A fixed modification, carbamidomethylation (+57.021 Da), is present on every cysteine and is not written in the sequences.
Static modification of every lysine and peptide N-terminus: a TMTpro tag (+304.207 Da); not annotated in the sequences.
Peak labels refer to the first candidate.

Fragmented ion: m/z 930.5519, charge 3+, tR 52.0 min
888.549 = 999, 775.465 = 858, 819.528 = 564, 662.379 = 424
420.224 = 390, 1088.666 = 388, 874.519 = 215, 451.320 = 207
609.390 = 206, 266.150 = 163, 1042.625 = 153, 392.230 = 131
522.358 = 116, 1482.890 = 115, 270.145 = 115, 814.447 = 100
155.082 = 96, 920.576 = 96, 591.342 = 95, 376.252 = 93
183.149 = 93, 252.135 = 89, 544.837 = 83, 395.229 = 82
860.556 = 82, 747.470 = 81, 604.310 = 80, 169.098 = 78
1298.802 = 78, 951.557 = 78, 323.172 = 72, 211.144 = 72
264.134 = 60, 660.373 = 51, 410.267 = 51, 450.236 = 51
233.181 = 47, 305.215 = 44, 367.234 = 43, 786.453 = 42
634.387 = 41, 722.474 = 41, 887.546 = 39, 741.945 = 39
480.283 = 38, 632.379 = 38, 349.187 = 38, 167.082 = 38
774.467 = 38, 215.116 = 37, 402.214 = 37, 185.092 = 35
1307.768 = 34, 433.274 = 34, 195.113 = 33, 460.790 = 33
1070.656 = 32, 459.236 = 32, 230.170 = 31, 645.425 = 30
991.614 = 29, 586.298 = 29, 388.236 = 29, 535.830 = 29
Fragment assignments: 155.082: int(PG) | 167.082: int(PS-H2O) | 169.098: int(PA) | 183.149: int(LP-CO) | 185.092: int(PS) | 195.113: int(PP) | 211.144: int(LP) | 252.135: int(PGP) | 266.150: int(PPA) | 270.145: int(PAT) | 305.215: cleaved tag | 323.172: int(GPPA) | 349.187: int(PGPP) | 376.252: b1 | 395.229: int(PSPL) | 410.267: y5 2+ | 420.224: int(PGPPA) | 433.274: b2 | 450.236: int(PPAPS) | 451.320: y1 | 460.790: y6 2+ | 480.283: int(PLPAT) | 522.358: y2 | 535.830: y8-H2O 2+ | 544.837: y8 2+ | 591.342: b4 | 609.390: y3 | 634.387: a5 | 662.379: b5 | 722.474: y4 | 741.945: y12 2+ | 747.470: a6 | 775.465: b6 | 819.528: y5 | 860.556: a7 | 874.519: y15 2+ | 888.549: b7 | 920.576: y6 | 951.557: y17 2+ | 991.614: y7 | 1042.625: b9 | 1070.656: y8-H2O | 1088.666: y8 | 1298.802: y10 | 1307.768: b12 | 1482.890: y12
First choice: AGGTALLPGPPAPSPLPATPLSAK
Probability: 99%
Monoisotopic mass: 2788.6348 Da | Precursor error: -0.3 ppm | Matched intensity: 88% | Bonds covered: 17 of 23 | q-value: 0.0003 | Species: Homo sapiens | Precursor neutral mass: 2788.634 Da

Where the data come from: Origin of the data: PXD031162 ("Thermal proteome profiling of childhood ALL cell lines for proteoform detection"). Species of origin: Homo sapiens. Sample details: material: cells; health: childhood B cell precursor acute lymphoblastic leukemia; extract: soluble protein after heat treatment; fraction: 57. Digestion of the proteins employed trypsin. The fragmentation method was HCD, and the measurements were made on Q Exactive HF.